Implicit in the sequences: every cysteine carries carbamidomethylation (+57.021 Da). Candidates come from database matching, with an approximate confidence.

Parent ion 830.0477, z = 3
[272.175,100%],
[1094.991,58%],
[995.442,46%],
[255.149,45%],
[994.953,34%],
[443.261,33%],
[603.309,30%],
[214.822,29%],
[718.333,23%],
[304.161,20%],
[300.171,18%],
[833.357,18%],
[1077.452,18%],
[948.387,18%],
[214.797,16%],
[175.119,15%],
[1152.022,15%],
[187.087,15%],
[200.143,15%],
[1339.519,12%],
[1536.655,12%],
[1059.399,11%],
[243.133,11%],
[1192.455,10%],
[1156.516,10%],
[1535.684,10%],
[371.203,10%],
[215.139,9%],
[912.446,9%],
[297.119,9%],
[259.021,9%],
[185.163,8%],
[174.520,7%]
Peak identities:
272.18  a2
1094.99  y19²⁺
994.95  y17²⁺
603.31  y5
718.33  y6
304.16  y2
300.17  b2
833.36  y7
1077.45  y9
948.39  y8
175.12  y1
1339.52  y11
1192.46  y10
371.20  b3
Match: WIAEPAREPVFDEDDDVAEER (0.99)
Formula: C108H158N28O40
Precursor mass error: +0.9 ppm
Intensity explained: 55%
Backbone bonds with an ion: 12 of 20
Protein match: Retinal-specific phospholipid-transporting ATPase ABCA4 (Abca4, O35600)
Species: Mus musculus
Measured neutral mass: 2487.121 Da

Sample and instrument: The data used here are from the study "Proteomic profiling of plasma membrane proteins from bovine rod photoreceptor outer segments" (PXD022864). The study covers Bos taurus and Mus musculus. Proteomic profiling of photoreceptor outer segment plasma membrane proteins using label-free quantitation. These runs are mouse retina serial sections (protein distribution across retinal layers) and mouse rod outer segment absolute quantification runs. Sample conditions: material: retina serial section; section number: 4. Peptides were generated by digestion with trypsin. How were the spectra acquired? On Q Exactive HF, using HCD.